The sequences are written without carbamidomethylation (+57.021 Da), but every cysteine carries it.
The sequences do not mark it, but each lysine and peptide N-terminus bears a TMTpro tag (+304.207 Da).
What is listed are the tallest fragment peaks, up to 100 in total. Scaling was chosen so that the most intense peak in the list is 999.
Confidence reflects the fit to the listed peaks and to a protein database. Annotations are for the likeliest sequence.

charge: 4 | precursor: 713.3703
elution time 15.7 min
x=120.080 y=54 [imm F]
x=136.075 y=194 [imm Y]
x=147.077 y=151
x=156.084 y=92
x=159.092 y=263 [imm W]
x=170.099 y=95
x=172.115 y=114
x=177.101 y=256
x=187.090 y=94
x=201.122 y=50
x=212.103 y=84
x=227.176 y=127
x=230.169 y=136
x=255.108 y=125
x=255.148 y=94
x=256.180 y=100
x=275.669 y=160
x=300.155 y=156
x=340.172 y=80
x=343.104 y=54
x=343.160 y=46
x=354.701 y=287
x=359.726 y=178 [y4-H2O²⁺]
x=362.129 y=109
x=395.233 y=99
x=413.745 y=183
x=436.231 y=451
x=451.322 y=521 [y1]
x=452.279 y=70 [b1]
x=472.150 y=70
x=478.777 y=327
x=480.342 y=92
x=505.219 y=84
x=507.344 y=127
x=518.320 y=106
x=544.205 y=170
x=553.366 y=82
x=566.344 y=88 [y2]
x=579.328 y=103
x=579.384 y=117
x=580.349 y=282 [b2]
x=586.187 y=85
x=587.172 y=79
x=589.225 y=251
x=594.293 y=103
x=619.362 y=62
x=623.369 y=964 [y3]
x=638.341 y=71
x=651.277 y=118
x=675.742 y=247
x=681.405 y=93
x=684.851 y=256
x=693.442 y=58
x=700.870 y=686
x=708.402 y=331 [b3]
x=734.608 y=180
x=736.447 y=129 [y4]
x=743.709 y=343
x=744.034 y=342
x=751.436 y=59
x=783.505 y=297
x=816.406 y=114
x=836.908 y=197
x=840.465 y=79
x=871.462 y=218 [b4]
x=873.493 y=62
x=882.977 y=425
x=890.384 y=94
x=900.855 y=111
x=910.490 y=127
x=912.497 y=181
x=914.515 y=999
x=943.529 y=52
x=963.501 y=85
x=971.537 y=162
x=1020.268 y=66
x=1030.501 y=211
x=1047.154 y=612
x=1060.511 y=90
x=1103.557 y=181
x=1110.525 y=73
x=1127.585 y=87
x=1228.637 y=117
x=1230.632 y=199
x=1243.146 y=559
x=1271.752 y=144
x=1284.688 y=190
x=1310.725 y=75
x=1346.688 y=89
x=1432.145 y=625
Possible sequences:
1. FQQYVQECADILEWIGDK (90%)
Formula: C117[13C]14H198N26[15N]4O38S | Explained intensity: 19% | Bonds covered: 8 of 17 | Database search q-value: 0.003 | Measured neutral mass: 2849.452 Da

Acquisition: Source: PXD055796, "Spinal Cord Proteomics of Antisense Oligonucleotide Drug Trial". The biological material was derived from Homo sapiens. Experimental condition: run type: fraction series; material: spinal cord tissue; extract: high-pH reversed-phase peptide fraction; fraction: 86. Enzymatic digestion was performed using trypsin. Mass spectrometer Orbitrap Astral, fragmentation HCD.